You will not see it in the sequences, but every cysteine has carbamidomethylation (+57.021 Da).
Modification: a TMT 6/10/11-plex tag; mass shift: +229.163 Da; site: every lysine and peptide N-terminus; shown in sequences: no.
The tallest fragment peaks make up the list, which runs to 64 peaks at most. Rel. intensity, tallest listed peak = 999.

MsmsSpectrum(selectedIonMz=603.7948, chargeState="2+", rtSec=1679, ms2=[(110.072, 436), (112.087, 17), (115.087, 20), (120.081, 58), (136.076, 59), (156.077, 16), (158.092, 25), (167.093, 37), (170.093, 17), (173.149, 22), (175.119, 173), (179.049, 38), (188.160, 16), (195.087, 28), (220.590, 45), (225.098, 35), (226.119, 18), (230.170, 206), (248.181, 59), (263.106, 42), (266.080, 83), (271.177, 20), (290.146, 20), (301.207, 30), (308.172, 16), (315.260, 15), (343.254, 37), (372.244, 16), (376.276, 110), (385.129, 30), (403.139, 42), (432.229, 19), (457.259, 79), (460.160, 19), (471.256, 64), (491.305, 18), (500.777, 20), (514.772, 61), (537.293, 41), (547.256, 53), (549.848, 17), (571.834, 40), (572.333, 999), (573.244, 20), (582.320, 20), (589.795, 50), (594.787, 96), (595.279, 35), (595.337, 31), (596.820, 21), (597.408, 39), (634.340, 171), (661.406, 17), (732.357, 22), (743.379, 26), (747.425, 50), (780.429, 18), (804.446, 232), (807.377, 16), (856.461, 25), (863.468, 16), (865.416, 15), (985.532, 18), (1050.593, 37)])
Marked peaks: 110.072 imm(H), 120.081 imm(F), 179.049 y1, 230.170 tag ion, 266.080 y2, 301.207 b1, 308.172 int. LGH, 372.244 b2, 385.129 y3-H2O, 403.139 y3, 460.160 y4, 471.256 b7²⁺, 514.772 b8²⁺, 573.244 y5, 594.787 precursor-H2O²⁺, 595.279 precursor-NH3²⁺, 634.340 b4, 747.425 b5, 804.446 b6
Proposed sequence: AAFDLGHSC
Match probability: 0.99
Molecular formula: C49[13C]4H80N13[15N]O16S | Calculated mass: 1205.5702 Da | Intensity explained: 41% | Bond coverage: 7 of 8 | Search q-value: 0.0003 | Source protein: Cysteine hydrolase (DQK91_21775, A0A6P1Z9Q9) | Position in protein: 129-137 | Stretches of unproven order: F3-D4

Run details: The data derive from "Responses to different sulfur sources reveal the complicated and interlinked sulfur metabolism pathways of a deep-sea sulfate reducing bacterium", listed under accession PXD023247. Species sampled: Oceanidesulfovibrio marinus. Conditions of this sample: run type: fraction series; strain: CS1; material: cells. The sample was digested using trypsin. Spectra from Q Exactive Plus, fragmentation method HCD.